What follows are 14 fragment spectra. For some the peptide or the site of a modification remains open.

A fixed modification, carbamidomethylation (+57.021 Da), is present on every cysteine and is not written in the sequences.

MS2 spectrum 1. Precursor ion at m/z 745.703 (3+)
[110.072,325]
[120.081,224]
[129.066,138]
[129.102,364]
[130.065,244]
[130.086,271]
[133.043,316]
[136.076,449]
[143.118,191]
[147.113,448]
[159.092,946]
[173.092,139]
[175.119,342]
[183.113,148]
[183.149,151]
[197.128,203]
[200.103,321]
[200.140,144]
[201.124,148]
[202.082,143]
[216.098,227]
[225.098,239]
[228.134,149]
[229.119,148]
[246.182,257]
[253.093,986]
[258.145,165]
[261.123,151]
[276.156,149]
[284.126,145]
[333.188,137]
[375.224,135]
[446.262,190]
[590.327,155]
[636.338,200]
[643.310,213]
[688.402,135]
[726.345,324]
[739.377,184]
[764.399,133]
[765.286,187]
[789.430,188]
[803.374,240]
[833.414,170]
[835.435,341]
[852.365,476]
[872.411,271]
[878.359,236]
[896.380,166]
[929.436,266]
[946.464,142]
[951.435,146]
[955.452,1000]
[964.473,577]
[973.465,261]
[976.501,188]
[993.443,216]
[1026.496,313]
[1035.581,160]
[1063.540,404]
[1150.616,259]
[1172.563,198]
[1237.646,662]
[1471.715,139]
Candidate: VPYPADTQTAQVEAQW(+3.99)AEVK
ID confidence: high
Next best: n/a
Modifications: oxidation to kynurenine on W16
Molecular formula: C99H151N25O34
Bonds covered: 13 of 19
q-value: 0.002
Peak labels: 129.102 y1-H2O; 130.086 y1-NH3; 136.076 immonium Y; 147.113 y1; 159.092 immonium W; 173.092 int TA; 197.128 b2; 200.103 int AQ; 200.140 int QV-CO; 201.124 int VE-CO; 228.134 int QV; 229.119 int VE; 246.182 y2; 261.123 int PY; 284.126 int PAD; 375.224 y3; 446.262 y4; 636.338 y5; 643.310 b6; 726.345 b7-H2O; 764.399 y6; 835.435 y7; 872.411 b8; 946.464 y8-H2O; 955.452 b9-H2O; 964.473 y8; 973.465 b9; 1026.496 b10-H2O; 1063.540 y9; 1172.563 b11; 1471.715 b14

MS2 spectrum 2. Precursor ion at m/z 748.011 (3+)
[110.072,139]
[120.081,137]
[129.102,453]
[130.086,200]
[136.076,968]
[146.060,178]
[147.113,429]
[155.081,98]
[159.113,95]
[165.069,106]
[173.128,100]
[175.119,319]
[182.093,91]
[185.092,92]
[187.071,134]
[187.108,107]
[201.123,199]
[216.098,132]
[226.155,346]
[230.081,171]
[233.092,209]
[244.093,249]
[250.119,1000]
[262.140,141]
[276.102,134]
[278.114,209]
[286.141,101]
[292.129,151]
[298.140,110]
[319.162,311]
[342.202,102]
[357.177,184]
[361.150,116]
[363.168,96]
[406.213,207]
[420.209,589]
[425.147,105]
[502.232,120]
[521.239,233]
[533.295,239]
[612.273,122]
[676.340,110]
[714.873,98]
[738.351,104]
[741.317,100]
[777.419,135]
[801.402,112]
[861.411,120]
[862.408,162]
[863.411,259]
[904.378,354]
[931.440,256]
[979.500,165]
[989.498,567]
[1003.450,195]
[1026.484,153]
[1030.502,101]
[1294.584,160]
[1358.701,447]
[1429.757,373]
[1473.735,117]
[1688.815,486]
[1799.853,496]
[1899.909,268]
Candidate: NYM(+15.99)QSQDSGPKPDMIITGDK via the M+1 peak
ID confidence: very high
Next best: n/a
Modifications: oxidation on M3
Molecular formula: C93H149N25O35S2
Bonds covered: 13 of 19
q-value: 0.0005
Peak labels: 129.102 y1-H2O; 130.086 y1-NH3; 136.076 immonium Y; 147.113 y1; 155.081 int GP; 216.098 int QS; 226.155 int PK; 244.093 int QD; 250.119 a2; 262.140 y2; 276.102 int M(+15.99)Q; 278.114 b2; 319.162 y3; 361.150 b3-CH4SO; 420.209 y4; 425.147 b3; 533.295 y5; 777.419 y7; 801.402 y15++; 989.498 y9; 1358.701 y13; 1473.735 y14; 1688.815 y16; 1799.853 y17-NH3; 1899.909 y18-CH4SO

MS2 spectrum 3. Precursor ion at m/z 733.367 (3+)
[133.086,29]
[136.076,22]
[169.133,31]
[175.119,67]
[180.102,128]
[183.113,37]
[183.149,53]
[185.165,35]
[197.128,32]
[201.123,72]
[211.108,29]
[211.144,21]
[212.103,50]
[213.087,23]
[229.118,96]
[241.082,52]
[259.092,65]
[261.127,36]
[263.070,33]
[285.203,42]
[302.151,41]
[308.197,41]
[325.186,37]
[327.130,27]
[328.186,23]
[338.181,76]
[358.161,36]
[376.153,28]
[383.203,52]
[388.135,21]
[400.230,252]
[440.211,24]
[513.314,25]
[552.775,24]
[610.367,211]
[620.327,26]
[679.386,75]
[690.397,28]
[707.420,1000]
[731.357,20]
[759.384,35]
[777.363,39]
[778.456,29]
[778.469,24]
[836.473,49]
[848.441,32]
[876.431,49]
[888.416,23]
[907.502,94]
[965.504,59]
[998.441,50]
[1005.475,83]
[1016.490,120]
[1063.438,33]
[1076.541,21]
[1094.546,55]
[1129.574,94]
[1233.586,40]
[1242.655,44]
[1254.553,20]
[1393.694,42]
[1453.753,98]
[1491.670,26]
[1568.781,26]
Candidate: RKS(+79.97)PVEVEVEEEPPIPGAR
ID confidence: high
Next best: n/a
Modifications: phosphorylation on S3
Molecular formula: C92H153N26O34P
Bonds covered: 11 of 18
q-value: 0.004
Peak labels: 169.133 int PV-CO; 175.119 y1; 183.149 int PI-CO; 197.128 int PV; 201.123 int VE-CO; 211.108 int VE-H2O; 211.144 int PI; 229.118 int VE; 241.082 int EE-H2O; 259.092 int EE; 285.203 b2; 308.197 int PPI; 328.186 int VEV; 358.161 int EVE; 383.203 y4-NH3; 388.135 int EEE; 400.230 y4; 513.314 y5; 552.775 b9++; 610.367 y6; 679.386 b6-H3PO4; 690.397 y7-NH3; 707.420 y7; 777.363 b6; 778.456 b7-H3PO4; 848.441 a7; 876.431 b7; 907.502 b8-H3PO4; 965.504 y9; 1005.475 b8; 1076.541 y10-H2O; 1094.546 y10; 1233.586 b10; 1393.694 b12-H3PO4; 1491.670 b12

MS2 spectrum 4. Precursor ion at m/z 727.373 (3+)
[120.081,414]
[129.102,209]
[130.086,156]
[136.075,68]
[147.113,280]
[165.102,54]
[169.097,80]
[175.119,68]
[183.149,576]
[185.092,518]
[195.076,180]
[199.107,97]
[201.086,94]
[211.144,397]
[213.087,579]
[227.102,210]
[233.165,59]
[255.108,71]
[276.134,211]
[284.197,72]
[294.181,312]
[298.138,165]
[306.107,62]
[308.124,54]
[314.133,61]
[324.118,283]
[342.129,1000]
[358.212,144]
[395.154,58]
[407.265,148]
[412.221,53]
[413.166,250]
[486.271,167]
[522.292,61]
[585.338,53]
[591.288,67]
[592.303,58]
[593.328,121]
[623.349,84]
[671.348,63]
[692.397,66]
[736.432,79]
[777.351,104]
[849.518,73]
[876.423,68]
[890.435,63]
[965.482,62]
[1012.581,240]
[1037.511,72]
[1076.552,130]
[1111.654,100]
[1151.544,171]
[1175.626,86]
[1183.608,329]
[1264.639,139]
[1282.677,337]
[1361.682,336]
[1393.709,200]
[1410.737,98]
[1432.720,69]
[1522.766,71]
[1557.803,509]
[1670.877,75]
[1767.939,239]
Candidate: DPEAPIFQVSD(-18.01)HGLVADLFK
ID confidence: moderate
Next best: DPEAPIFQVS(-18.01)DHGLVADLFK - very low
The fragments leave the site open.
Peak labels (top candidate): 120.081 immonium F; 129.102 y1-H2O; 130.086 y1-NH3; 147.113 y1; 169.097 int AP; 183.149 int PI-CO; 185.092 a2; 195.076 b2-H2O; 199.107 int PE-CO; 201.086 int EA; 211.144 int PI; 213.087 b2; 227.102 int PE; 276.134 int FQ; 284.197 int LVA; 294.181 y2; 298.138 int PEA; 314.133 a3; 324.118 b3-H2O; 342.129 b3; 358.212 int PIF; 395.154 b4-H2O; 407.265 y3; 413.166 b4; 486.271 int PIFQ; 522.292 y4; 585.338 int PIFQV; 592.303 y11++; 593.328 y5; 692.397 y6; 1183.608 y11; 1282.677 y12; 1393.709 y13-NH3; 1410.737 y13; 1557.803 y14; 1670.877 y15; 1767.939 y16

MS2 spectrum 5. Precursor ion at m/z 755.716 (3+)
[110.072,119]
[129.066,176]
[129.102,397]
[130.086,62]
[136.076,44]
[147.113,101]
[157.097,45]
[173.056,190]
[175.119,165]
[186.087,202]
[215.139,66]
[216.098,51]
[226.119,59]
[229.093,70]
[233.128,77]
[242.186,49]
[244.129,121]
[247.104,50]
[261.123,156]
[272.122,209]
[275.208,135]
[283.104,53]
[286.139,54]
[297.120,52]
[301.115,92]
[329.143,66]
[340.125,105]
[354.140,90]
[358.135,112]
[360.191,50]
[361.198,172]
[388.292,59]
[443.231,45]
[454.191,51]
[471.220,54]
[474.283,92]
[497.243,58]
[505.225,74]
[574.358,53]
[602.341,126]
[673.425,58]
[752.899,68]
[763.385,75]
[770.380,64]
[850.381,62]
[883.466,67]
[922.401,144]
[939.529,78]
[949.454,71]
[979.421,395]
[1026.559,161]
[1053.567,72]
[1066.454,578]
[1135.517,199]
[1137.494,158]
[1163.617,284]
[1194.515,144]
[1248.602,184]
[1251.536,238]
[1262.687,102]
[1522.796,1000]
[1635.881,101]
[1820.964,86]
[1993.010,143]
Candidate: DGVGDGQIPYVHSHEVGEIKK via the M+1 peak
ID confidence: very high
Next best: n/a
Modifications: none
Molecular formula: C99H154N28O33
Bonds covered: 15 of 20
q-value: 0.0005
Peak labels: 110.072 immonium H; 129.102 y1-H2O; 130.086 y1-NH3; 136.076 immonium Y; 147.113 y1; 173.056 b2; 244.129 a3; 272.122 b3; 275.208 y2; 286.139 int EVG; 301.115 int DGQ; 329.143 b4; 354.140 int SHE; 358.135 int GDGQ; 360.191 int PYV; 388.292 y3; 574.358 y5; 673.425 y6; 752.899 y13-H2O++; 939.529 y8; 1026.559 y9; 1163.617 y10; 1262.687 y11; 1522.796 y13; 1635.881 y14; 1820.964 y16; 1993.010 y18

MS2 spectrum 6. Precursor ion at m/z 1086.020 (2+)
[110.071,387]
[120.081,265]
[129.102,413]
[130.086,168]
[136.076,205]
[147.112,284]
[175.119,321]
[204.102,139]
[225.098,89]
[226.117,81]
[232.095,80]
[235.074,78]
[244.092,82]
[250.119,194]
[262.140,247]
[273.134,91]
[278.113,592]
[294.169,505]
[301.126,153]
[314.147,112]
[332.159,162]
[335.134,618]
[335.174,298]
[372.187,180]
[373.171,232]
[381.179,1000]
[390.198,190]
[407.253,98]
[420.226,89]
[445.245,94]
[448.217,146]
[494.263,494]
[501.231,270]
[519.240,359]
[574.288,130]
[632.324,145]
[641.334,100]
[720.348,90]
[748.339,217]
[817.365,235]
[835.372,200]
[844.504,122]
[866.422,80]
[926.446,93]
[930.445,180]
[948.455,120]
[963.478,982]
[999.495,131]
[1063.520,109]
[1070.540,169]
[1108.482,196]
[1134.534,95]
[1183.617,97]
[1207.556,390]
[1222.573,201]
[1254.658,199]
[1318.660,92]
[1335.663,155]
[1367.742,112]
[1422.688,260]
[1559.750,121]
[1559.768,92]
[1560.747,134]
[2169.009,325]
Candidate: NYGIYHSICVPSFIEQDK via the M+1 peak
ID confidence: very high
Next best: n/a
Modifications: only the fixed ones
Molecular formula: C98H144N24O30S
Bonds covered: 15 of 17
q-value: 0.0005
Peak labels: 110.071 immonium H; 120.081 immonium F; 129.102 y1-H2O; 130.086 y1-NH3; 136.076 immonium Y; 147.112 y1; 225.098 int HS; 244.092 int QD; 250.119 a2; 262.140 y2; 273.134 int YH-CO; 278.113 b2; 301.126 int YH; 314.147 int PSF-H2O; 332.159 int PSF; 335.134 b3; 372.187 y3-H2O; 373.171 y3-NH3; 390.198 y3; 420.226 a4; 445.245 int PSFI; 448.217 b4; 501.231 y4-H2O; 519.240 y4; 574.288 int PSFIE; 632.324 y5; 720.348 a6; 748.339 b6; 817.365 b7-H2O; 835.372 b7; 866.422 y7; 930.445 b8-H2O; 948.455 b8; 963.478 y8; 1108.482 b9; 1207.556 b10; 1222.573 y10; 1335.663 y11; 1422.688 y12; 1559.750 y13; 1560.747 y13 13C

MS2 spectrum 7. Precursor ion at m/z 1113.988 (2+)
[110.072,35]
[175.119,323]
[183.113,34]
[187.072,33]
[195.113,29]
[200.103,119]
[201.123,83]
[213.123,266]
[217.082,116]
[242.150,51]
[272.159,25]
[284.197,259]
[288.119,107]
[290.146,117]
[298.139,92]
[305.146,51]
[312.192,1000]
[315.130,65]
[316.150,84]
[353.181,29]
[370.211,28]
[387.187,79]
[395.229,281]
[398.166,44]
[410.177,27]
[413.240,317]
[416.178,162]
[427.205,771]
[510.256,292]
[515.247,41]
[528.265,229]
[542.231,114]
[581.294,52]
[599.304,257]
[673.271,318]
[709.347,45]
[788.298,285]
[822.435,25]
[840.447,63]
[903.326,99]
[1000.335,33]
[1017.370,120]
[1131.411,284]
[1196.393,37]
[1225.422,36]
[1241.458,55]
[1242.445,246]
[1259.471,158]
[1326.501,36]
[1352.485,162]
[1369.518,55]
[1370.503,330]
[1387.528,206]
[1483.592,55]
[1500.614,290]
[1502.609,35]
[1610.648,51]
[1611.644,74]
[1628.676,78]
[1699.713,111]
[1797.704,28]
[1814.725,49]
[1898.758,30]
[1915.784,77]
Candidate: (+27.99)-IAVTDAQLQQNNDDMDHDR
ID confidence: high
Next best: n/a
Modifications: formylation on the N-terminus
Molecular formula: C88H139N29O37S
Bonds covered: 17 of 18
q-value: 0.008
Peak labels: 110.072 immonium H; 175.119 y1; 183.113 int VT-H2O; 187.072 int DA; 195.113 b2-H2O; 200.103 int AQ; 201.123 int VT; 213.123 b2; 217.082 int TD; 242.150 int QL; 272.159 int AVT; 284.197 a3; 288.119 int TDA; 290.146 y2; 298.139 int VTD-H2O; 312.192 b3; 315.130 int DAQ; 316.150 int VTD; 370.211 int QLQ; 387.187 int AVTD; 395.229 b4-H2O; 410.177 y3-NH3; 413.240 b4; 416.178 int TDAQ; 427.205 y3; 510.256 b5-H2O; 528.265 b5; 542.231 y4; 581.294 b6-H2O; 599.304 b6; 673.271 y5; 709.347 b7-H2O; 788.298 y6; 822.435 b8-H2O; 840.447 b8; 903.326 y7; 1000.335 y8-NH3; 1017.370 y8; 1131.411 y9; 1241.458 y10-H2O; 1242.445 y10-NH3; 1259.471 y10; 1369.518 y11-H2O; 1370.503 y11-NH3; 1387.528 y11; 1483.592 y12-NH3; 1500.614 y12; 1610.648 y13-H2O; 1611.644 y13-NH3; 1628.676 y13; 1699.713 y14; 1797.704 y15-NH3; 1814.725 y15; 1898.758 y16-NH3; 1915.784 y16

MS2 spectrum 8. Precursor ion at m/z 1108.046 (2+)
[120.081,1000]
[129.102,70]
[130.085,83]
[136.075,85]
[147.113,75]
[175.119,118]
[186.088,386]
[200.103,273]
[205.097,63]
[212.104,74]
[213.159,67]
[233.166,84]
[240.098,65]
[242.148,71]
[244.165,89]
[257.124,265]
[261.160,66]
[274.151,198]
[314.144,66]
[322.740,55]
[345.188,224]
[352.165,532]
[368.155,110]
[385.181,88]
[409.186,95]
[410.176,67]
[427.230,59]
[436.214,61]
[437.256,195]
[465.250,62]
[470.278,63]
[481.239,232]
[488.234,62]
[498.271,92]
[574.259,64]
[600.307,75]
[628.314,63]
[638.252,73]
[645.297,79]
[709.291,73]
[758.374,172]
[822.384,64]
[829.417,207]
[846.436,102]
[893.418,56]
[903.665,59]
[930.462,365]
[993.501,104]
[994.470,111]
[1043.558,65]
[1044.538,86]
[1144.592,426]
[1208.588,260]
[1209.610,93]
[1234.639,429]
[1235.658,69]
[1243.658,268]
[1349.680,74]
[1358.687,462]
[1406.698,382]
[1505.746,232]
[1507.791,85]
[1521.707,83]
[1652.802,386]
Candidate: ANAQLFFDVTLTALANDM(+15.99)SR via the M+1 peak
ID confidence: very high
Next best: n/a
Modifications: oxidation on M18
Molecular formula: C96H152N26O32S
Bonds covered: 12 of 19
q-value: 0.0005
Peak labels: 120.081 immonium F; 175.119 y1; 186.088 b2; 240.098 b3-NH3; 257.124 b3; 314.144 int NAQ; 345.188 y3-CH4SO; 368.155 b4-NH3; 385.181 b4; 409.186 y3; 427.230 int NAQL; 481.239 b5-NH3; 498.271 b5; 574.259 y5-CH4SO; 628.314 b6-NH3; 638.252 y5; 645.297 y6-CH4SO; 709.291 y6; 822.384 y7; 829.417 y8-CH4SO; 893.418 y8; 930.462 y9-CH4SO; 994.470 y9; 1144.592 y11-CH4SO; 1208.588 y11; 1243.658 y12-CH4SO; 1358.687 y13-CH4SO

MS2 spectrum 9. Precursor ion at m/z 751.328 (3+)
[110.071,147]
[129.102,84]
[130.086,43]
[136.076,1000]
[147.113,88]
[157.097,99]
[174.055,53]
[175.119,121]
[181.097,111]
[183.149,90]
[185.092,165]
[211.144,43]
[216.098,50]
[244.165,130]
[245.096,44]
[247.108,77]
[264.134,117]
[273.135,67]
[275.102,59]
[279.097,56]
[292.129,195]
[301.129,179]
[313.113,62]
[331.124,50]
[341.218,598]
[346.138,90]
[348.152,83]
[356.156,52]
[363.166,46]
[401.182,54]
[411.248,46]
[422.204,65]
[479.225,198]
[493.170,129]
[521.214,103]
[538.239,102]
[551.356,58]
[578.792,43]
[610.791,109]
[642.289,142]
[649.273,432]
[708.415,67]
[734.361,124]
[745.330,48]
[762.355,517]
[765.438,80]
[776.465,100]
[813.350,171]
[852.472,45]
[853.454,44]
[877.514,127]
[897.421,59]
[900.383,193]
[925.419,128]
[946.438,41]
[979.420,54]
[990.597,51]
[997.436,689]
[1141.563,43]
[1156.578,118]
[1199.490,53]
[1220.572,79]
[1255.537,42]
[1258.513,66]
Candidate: HYGYQLYQSDPSGNYGGW(+31.99)K
ID confidence: high
Next best: n/a
Modifications: dioxidation on W18
Molecular formula: C102H134N26O33
Bonds covered: 13 of 18
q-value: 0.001
Peak labels: 110.071 immonium H; 129.102 y1-H2O; 130.086 y1-NH3; 136.076 immonium Y; 147.113 y1; 157.097 int PS-CO; 185.092 int PS; 216.098 int QS; 264.134 int YQ-CO; 273.135 a2; 292.129 int YQ; 301.129 b2; 313.113 int QSD-H2O; 331.124 int QSD; 348.152 y2-NH3; 356.156 int PSGN; 422.204 y3; 479.225 y4; 521.214 b4; 642.289 y5; 649.273 b5; 734.361 a6; 745.330 parent-H2O+++; 762.355 b6; 813.350 y7; 897.421 a7; 900.383 y8; 925.419 b7; 979.420 y9-H2O; 997.436 y9; 1199.490 y11; 1255.537 b10

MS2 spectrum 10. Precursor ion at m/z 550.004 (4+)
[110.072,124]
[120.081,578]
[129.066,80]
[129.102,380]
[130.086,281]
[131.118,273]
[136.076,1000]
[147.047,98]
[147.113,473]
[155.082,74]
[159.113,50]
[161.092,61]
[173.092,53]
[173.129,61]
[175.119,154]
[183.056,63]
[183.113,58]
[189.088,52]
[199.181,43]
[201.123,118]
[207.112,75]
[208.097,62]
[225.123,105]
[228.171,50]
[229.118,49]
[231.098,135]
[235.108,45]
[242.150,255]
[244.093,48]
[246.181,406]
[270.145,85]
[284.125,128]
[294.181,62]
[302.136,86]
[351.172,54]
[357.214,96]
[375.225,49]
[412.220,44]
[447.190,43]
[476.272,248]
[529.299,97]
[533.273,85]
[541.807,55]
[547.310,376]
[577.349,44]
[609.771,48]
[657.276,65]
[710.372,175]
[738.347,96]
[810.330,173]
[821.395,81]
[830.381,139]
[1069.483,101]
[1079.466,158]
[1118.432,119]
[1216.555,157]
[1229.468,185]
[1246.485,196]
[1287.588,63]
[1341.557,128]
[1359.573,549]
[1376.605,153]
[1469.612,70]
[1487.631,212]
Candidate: LQTSVQDLSSFDQYATEVK and a calcium ion in place of two protons (+37.947 Da), position not fixed by the fragments
ID confidence: high
Next best: n/a
Peak labels: 120.081 immonium F; 129.102 y1-H2O; 130.086 y1-NH3; 136.076 immonium Y; 147.113 y1; 155.082 int AT-H2O; 161.092 int TS-CO; 173.092 int AT; 173.129 int LS-CO; 183.113 int LS-H2O; 189.088 int TS; 201.123 int LS; 207.112 int SF-CO; 225.123 b2-NH3; 228.171 y2-H2O; 229.118 int EV; 231.098 int TE; 235.108 int SF; 242.150 b2; 244.093 int DQ; 246.181 y2; 284.125 int ATE-H2O; 302.136 int ATE; 357.214 y3-H2O; 375.225 y3; 412.220 b4-H2O; 476.272 y4; 529.299 b5; 547.310 y5; 710.372 y6; 810.330 b7; 1079.466 b10-H2O; 1341.557 b12-H2O; 1359.573 b12; 1469.612 b13-H2O; 1487.631 b13

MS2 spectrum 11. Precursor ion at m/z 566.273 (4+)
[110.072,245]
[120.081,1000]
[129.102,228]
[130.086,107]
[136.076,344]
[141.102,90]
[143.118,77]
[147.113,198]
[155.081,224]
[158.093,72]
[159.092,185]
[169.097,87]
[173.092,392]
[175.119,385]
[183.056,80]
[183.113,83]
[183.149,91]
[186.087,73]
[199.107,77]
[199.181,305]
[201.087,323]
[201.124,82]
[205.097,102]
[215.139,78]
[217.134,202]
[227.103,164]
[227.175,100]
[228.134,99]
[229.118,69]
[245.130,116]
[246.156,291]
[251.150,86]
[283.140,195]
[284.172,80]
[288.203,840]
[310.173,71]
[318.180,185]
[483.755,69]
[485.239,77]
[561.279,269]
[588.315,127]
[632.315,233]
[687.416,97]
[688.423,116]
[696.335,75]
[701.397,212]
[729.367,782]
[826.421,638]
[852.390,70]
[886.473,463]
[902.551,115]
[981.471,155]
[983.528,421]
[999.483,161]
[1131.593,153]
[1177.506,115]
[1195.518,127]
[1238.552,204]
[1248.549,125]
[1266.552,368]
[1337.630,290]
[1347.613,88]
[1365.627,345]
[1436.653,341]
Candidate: AELLDQSAELSAVAPPAWEAR with a calcium ion in place of two protons (+37.947 Da) (unlocalised)
ID confidence: high
Next best: n/a
Peak labels: 158.093 y1-NH3; 159.092 immonium W; 173.092 a2; 175.119 y1; 201.087 b2; 246.156 y2; 561.279 y4; 632.315 y5; 729.367 y6; 826.421 y7; 1177.506 b11-H2O; 1195.518 b11; 1238.552 a12; 1248.549 b12-H2O; 1266.552 b12; 1337.630 a13; 1347.613 b13-H2O; 1365.627 b13; 1436.653 b14

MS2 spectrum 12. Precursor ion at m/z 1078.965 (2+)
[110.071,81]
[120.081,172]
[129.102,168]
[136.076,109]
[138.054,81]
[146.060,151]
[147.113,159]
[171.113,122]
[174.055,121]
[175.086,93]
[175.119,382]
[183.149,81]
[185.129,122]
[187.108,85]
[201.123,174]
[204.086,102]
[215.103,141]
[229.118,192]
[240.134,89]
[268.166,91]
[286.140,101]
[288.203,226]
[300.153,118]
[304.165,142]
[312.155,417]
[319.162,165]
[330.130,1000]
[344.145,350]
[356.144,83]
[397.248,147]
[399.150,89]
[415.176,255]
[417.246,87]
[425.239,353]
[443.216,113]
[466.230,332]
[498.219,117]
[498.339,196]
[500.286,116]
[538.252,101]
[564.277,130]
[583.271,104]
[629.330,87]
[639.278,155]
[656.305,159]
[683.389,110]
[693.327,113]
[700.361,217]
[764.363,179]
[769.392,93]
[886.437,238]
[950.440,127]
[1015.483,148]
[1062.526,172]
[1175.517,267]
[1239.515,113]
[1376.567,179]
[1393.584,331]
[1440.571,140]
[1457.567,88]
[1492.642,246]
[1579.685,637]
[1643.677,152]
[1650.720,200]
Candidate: VDDLASVW(+31.99)CEWAEM(+15.99)EIR
ID confidence: high
Next best: n/a
Modifications: dioxidation on W8 and oxidation on M14
Molecular formula: C92H137N23O33S2
Bonds covered: 13 of 16
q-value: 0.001
Peak labels: 175.119 y1; 187.108 a2; 215.103 b2; 288.203 y2; 300.153 int DLA; 330.130 b3; 344.145 int DDL; 417.246 y3; 443.216 b4; 500.286 y4-CH4SO; 564.277 y4; 583.271 b6-H2O; 629.330 y5-CH4SO; 693.327 y5; 700.361 b7; 764.363 y6; 886.437 y7-CH4SO; 950.440 y7; 1015.483 y8-CH4SO; 1175.517 y9-CH4SO; 1239.515 y9; 1393.584 b11; 1440.571 y10-NH3; 1457.567 y10; 1579.685 y12-CH4SO; 1643.677 y12; 1650.720 y13-CH4SO

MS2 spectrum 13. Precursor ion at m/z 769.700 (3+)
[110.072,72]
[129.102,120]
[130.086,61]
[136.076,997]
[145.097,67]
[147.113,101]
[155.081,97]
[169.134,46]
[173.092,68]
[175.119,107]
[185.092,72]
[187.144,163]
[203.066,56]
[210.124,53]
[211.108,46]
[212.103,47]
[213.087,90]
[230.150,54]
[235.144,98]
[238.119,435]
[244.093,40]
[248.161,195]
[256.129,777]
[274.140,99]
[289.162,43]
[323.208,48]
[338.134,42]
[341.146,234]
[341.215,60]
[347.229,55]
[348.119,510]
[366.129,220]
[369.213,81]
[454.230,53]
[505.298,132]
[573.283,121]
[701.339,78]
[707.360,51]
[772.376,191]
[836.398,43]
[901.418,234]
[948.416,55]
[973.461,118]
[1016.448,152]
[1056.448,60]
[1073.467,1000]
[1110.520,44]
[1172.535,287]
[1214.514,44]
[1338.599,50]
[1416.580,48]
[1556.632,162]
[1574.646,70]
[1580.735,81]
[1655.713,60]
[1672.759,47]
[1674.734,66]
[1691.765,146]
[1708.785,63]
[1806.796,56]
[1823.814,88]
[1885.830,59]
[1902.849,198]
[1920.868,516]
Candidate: ATTLPDQLENNHHESN(+0.98)GTVTK
ID confidence: very high
Next best: n/a
Modifications: deamidation on N16
Molecular formula: C95H151N29O38
Bonds covered: 15 of 20
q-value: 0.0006
Peak labels: 110.072 immonium H; 129.102 y1-H2O; 130.086 y1-NH3; 145.097 a2; 147.113 y1; 155.081 b2-H2O; 173.092 b2; 230.150 y2-H2O; 248.161 y2; 256.129 b3-H2O; 274.140 b3; 341.146 int PDQ; 347.229 y3; 369.213 b4-H2O; 454.230 int LPDQ; 505.298 y5; 707.360 y7; 836.398 y8; 973.461 y9; 1110.520 y10; 1338.599 y12; 1580.735 y14; 1691.765 y15-NH3; 1708.785 y15; 1806.796 y16-NH3; 1823.814 y16; 1902.849 y17-H2O; 1920.868 y17

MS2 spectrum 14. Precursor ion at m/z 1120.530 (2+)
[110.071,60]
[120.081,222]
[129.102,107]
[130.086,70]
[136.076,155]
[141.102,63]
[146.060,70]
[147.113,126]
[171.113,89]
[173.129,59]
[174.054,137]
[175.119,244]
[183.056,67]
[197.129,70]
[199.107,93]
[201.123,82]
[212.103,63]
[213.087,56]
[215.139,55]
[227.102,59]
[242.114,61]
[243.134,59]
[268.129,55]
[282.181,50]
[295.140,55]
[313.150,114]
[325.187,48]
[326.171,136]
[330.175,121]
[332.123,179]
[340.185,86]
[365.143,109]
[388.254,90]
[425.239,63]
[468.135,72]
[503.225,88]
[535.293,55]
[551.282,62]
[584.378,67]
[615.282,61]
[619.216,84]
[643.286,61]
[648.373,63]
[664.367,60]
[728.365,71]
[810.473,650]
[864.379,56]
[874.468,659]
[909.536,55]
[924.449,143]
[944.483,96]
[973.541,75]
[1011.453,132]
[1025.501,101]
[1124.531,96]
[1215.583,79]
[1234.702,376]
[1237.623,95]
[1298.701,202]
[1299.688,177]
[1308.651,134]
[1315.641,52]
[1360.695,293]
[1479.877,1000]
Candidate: AVGCACEALALIFSSNANTDR
ID confidence: high
Next best: n/a
Modifications: only the fixed ones
Molecular formula: C92H150N28O33S2
Bonds covered: 7 of 20
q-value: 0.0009
Peak labels: 120.081 immonium F; 171.113 b2; 175.119 y1; 864.379 y8; 1011.453 y9; 1124.531 y10; 1237.623 y11; 1308.651 y12

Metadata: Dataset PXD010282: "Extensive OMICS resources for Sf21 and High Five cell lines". Species in the dataset: Spodoptera frugiperda and Trichoplusia ni. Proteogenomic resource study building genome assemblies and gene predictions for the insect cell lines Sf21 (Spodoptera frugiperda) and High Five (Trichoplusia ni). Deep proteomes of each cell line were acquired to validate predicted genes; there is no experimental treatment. Digested with trypsin. The software merged each recognised isotope cluster into one peak at charge 1.